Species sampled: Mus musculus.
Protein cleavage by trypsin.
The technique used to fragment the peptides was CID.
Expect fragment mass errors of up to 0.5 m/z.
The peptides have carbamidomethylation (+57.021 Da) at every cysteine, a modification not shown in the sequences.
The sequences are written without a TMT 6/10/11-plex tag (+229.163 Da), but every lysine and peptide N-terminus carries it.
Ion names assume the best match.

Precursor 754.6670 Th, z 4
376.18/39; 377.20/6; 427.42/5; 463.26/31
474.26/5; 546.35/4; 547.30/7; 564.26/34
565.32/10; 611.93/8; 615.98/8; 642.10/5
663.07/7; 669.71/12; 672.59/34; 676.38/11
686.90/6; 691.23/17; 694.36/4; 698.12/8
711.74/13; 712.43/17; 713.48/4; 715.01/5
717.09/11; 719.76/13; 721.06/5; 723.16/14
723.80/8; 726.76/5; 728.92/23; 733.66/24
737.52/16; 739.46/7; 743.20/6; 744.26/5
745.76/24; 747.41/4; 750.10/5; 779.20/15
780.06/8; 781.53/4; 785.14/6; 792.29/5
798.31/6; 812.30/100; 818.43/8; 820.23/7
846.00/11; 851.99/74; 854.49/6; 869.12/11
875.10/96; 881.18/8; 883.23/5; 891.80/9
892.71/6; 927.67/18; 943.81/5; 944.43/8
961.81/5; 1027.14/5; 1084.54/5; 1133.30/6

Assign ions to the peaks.
* 376.18 = y1+ +K
* 463.26 = y2+ +S
* 564.26 = y3+ +T
* 676.38 = b10++
* 711.74 = b11++ +A
* 891.80 = b14++ +CSL
* 927.67 = b15++ +A
* 546.35 = y3-H2O+
* 944.43 = y7-H2O+
* 377.20 = y1+ isotope

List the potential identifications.
#1 HVVDATLQEEACSLASLLVSVTSK: very strong, 99%

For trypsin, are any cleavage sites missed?
Missed sites: 0.

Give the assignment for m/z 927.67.
The peak at m/z 927.67 is assigned to b15++, which represents the first 15 residues (HVVDATLQEEACSLA), charge 2+.

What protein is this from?
Exosome complex exonuclease RRP42 (Exosc7, Q9D0M0), residues 210 to 233.

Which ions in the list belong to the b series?
b10, b11, b14 and b15.